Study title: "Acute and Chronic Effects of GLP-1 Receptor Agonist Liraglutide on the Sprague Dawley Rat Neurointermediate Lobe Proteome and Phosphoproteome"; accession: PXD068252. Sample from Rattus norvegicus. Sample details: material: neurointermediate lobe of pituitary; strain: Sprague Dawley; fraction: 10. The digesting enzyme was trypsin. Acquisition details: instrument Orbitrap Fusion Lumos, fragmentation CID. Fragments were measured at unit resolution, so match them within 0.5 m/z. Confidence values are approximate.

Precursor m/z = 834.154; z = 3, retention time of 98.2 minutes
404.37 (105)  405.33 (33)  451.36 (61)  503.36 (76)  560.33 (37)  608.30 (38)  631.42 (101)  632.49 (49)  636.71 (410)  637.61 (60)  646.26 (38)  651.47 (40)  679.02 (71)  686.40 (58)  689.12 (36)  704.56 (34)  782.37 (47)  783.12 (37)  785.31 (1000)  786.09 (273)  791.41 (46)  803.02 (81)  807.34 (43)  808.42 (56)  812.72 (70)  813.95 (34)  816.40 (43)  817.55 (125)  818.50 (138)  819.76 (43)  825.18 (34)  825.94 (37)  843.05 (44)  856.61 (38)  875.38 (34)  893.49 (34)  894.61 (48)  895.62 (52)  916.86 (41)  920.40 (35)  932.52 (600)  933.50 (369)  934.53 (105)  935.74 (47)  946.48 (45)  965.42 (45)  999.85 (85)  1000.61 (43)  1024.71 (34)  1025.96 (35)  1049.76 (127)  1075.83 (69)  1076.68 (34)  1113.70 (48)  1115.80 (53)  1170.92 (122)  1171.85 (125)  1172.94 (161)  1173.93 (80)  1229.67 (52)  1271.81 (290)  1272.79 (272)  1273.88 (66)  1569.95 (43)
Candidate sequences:
#1 [TMTpro]-VVGAWDPTVPVEEIK[TMTpro]PR (confidence 0.99)
PTMs: a TMTpro tag on the N-terminus and a TMTpro tag on K15
Bonds covered: 7 of 16
Source protein: Glutathione peroxidase (Gpx7, A0A8I6ARN0)
Residues: 154-170
Measured neutral mass: 2499.440 Da
Identified fragments: 785.31 y11^2 | 932.52 b6 | 636.71 y8^2 | 933.50 b6 isotope | 1271.81 y8 | 1272.79 y8 isotope | 817.55 y4 or b5 | 404.37 b1 | 631.42 b4 | 999.85 y15^2 | 503.36 b2 | 1229.67 b9 | 632.49 b4 isotope | 946.48 y5 | 560.33 b3 | 405.33 b1 isotope